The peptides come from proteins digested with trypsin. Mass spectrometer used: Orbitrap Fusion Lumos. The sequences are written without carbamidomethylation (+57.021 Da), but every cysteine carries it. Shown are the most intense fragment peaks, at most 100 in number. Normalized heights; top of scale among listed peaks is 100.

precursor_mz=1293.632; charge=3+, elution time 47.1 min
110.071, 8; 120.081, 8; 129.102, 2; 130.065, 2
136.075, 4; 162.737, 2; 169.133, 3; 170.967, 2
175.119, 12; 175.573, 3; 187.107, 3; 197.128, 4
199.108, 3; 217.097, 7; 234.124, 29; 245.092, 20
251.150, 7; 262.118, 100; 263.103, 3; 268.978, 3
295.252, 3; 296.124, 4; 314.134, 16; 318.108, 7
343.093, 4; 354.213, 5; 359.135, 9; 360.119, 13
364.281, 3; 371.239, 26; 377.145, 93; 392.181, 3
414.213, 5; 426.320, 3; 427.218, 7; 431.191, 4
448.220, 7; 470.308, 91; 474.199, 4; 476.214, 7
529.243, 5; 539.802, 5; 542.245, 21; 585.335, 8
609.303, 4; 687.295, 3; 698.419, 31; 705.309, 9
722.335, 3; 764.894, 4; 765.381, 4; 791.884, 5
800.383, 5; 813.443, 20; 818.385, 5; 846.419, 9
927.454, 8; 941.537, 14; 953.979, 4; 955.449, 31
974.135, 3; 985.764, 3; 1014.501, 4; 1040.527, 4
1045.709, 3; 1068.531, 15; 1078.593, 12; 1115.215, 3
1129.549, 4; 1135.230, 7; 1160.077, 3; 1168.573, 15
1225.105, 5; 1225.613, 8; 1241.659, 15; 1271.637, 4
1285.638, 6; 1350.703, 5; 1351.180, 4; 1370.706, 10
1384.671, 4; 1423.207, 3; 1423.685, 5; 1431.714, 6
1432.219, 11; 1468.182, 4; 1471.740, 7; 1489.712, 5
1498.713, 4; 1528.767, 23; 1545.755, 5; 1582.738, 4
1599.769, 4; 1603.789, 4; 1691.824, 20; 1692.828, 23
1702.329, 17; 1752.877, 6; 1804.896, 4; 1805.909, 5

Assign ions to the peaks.
y1 +R 175.119 | y3 +PV 371.239 | y4 +V 470.308 | y5 +D 585.335 | y6 +L 698.419 | y7 +D 813.443 | y8 +K 941.537 | y9 +H 1078.593 | y9++ 539.802 | y10 +Y 1241.659 | y11 +E 1370.706 | y12 +T 1471.740 | y13 +G 1528.767 | y13++ 764.894 | y14 +Y 1691.824 | y14++ 846.419 | y15 +I 1804.896 | y20++ 1168.573 | y21++ +I 1225.105 | y24++ +YLH 1431.714 | y26++ +LD 1545.755 | y29++ +PTD 1702.329 | b2 +NF 262.118 | b3 +D 377.145 | b4 +V 476.214 | y3-NH3 354.213 | y20-NH3++ 1160.077 | y24-NH3++ 1423.207 | b2-NH3 245.092 | b3-H2O 359.135 | b3-NH3 360.119 | b27-NH3++ 1582.738 | a2 234.124 | a4 448.220 | VP-CO internal 169.133 | VP internal 197.128 | PT internal 199.108 | LH internal 251.150 | FD internal 263.103 | PTD-H2O internal 296.124 | PTD internal 314.134 | LDY internal 392.181 | YLH internal 414.213 | PTDL internal 427.218 | PTDLD internal 542.245 | PTDLDY internal 705.309 | immonium H 110.071 | immonium F 120.081 | immonium Y 136.075 | y21++ iso1 1225.613 | y24++ iso1 1432.219 | y14 iso1 1692.828 | y15 iso1 1805.909

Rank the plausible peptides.
NFDVPTDLDYLHITTNNTIYGTEYHKDLDVPVR - 0.99

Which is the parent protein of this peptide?
Phosphoserine aminotransferase (serC, A0A2D3L5L3), residues 130 to 162.